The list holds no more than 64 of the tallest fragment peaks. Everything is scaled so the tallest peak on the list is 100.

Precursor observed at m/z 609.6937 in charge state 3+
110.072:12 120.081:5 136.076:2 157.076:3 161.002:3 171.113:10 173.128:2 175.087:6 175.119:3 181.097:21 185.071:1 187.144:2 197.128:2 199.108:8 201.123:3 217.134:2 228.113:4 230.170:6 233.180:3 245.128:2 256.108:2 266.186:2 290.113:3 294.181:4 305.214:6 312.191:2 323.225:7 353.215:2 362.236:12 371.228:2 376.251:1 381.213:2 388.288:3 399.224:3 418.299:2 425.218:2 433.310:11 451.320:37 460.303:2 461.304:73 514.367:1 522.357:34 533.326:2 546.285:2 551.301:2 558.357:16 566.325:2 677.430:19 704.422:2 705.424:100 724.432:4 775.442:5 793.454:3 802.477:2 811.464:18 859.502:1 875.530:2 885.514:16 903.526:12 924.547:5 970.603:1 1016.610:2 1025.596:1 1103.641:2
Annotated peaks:
| m/z | ion |
|---|---|
| 451.320 | y1 |
| 522.357 | y2 |
| 724.432 | y3 |
| 811.464 | y4 |
| 924.547 | y5 |
| 1025.596 | y6 |
| 362.236 | b1 |
| 461.304 | b2 |
| 558.357 | b3 |
| 705.424 | b4 |
| 802.477 | b5 |
| 903.526 | b6 |
| 1016.610 | b7 |
| 1103.641 | b8 |
| 793.454 | y4-H2O |
| 885.514 | b6-H2O |
| 433.310 | a2 |
| 677.430 | a4 |
| 875.530 | a6 |
| 171.113 | int(PT-CO) |
| 173.128 | int(LS-CO) |
| 181.097 | int(PT-H2O) |
| 197.128 | int(VP) |
| 199.108 | int(PT) |
| 201.123 | int(LS) |
| 217.134 | int(PF-CO) |
| 245.128 | int(PF) |
| 290.113 | int(SW[+15.9949]) |
| 294.181 | int(PTL-H2O) |
| 312.191 | int(PTL) |
| 399.224 | int(PTLS) |
| 120.081 | Imm-F |
| 305.214 | cleaved tag |
Best match: [+304.2071]-GVPFPTLSW[+15.9949]AK[+304.2071] - fairly high, 90%
Modified residues: a TMTpro tag on the N-terminus, oxidation on W9 and a TMTpro tag on K11
Calculated mass: 1826.0588 Da
Precursor error: +0.3 ppm
Share of listed intensity explained: 83%
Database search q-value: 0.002
Source protein: Titin (TTN, A0A9F5I8Y1)
Organism: Python bivittatus
Observed mass: 1826.059 Da
Residues whose order the peaks leave open: none

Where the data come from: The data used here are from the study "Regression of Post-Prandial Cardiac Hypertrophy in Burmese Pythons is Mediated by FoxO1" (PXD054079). Sample from Python bivittatus. Experimental condition: material: heart ventricle tissue; mixed: pooled feeding timepoints (TMT multiplex). The digesting enzyme was trypsin. Instrument: Q Exactive HF-X. The software merged each recognised isotope cluster into one peak at charge 1.